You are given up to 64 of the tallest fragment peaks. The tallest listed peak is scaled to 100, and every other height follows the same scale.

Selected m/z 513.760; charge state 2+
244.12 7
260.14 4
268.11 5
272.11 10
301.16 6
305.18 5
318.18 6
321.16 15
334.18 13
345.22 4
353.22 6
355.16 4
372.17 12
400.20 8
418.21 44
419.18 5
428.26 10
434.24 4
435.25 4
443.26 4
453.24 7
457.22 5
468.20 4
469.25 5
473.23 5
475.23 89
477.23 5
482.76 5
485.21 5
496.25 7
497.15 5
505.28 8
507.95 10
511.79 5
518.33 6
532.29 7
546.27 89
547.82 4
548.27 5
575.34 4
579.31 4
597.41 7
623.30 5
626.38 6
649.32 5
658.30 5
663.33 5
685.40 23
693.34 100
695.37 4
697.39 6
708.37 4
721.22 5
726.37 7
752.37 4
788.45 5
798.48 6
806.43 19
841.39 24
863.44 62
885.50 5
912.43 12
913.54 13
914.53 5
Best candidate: YGLFAGPC[Propionamide]K
Confidence in the match: confident
PTMs: propionamide on C8 | Monoisotopic mass: 1025.5004 Da | Bond coverage: 7 of 8 | Protein: DNA-dependent protein kinase catalytic subunit (PRKDC, P78527) | Position in protein: 366-374 | Measured neutral mass: 1025.505 Da | Specificity: one end was not made by the enzyme | Stretches of unproven order: C8-K9
Matched peaks: 693.34 (y6) | 546.27 (y5) | 475.23 (y4) | 863.44 (y8) | 418.21 (y3) | 806.43 (y7) | 321.16 (y2) | 334.18 (b3) | 272.11 (internal PC[Propionamide]) | 400.20 (y3-H2O) | 318.18 (internal GLF)

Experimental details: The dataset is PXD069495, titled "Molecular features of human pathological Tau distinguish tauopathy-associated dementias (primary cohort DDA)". Sample source (organism): Homo sapiens. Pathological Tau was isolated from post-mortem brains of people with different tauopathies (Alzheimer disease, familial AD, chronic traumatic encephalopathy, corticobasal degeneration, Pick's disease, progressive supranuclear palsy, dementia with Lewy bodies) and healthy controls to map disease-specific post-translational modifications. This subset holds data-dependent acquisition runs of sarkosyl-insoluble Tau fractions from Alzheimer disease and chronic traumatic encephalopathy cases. Enzyme: trypsin. The mass spectrometer was timsTOF Pro.